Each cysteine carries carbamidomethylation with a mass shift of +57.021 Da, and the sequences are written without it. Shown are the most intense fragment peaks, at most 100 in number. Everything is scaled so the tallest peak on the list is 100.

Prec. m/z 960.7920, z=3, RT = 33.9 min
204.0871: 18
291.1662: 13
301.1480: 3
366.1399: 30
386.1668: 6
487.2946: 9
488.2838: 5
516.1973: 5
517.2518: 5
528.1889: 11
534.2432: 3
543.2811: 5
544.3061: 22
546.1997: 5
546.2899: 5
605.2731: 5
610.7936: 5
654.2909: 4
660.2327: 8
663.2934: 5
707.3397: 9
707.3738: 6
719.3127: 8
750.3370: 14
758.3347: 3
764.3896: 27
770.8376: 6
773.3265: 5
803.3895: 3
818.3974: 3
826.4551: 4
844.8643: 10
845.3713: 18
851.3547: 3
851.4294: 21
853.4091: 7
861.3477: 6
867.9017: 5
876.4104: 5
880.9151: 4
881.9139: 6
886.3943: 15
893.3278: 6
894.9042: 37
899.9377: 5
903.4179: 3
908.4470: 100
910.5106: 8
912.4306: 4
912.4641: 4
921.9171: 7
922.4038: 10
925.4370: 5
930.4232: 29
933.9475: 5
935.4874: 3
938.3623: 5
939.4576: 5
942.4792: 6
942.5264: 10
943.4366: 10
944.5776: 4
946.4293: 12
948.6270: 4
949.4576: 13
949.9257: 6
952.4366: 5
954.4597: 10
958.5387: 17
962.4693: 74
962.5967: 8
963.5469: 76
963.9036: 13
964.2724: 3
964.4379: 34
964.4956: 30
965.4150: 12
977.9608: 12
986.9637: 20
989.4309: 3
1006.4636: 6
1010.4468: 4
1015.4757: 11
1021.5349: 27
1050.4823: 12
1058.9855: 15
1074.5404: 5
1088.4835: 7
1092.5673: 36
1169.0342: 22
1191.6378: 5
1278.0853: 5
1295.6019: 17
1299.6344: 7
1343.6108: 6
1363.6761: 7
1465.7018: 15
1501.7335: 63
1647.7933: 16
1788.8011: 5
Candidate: QSTQTSHGLSAASSSSGDVALGSGYGPVSGK
Estimated probability: 90%
Modified residues: none | Molecular formula: C118H190N36O48 | Precursor error: +0.3 ppm | Explained intensity: 40% | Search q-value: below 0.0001 | Observed mass: 2879.354 Da
Explained peaks: 291.1662: y(3); 544.3061: y(6); 707.3738: y(7); 764.3896: y(8); 851.4294: y(9); 908.4470: y(10); 1021.5349: y(11); 1092.5673: y(12); 1191.6378: y(13); 1363.6761: y(15); 1343.6108: b(14); 845.3713: b(18)++; 1788.8011: b(19); 894.9042: b(19)++; 930.4232: b(20)++; 986.9637: b(21)++; 1015.4757: b(22)++; 1058.9855: b(23)++; 1169.0342: b(25)++; 1295.6019: b(28)++; 1010.4468: b(10)-NH3; 750.3370: b(16)-H2O++; 886.3943: b(19)-NH3++; 921.9171: b(20)-NH3++; 977.9608: b(21)-H2O++; 1006.4636: b(22)-H2O++; 1050.4823: b(23)-NH3++

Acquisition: Sample organism: Arabidopsis thaliana. Sample conditions: extract: IgG bead affinity purification, in-gel tryptic digest. Protease: trypsin. Data were collected on maXis.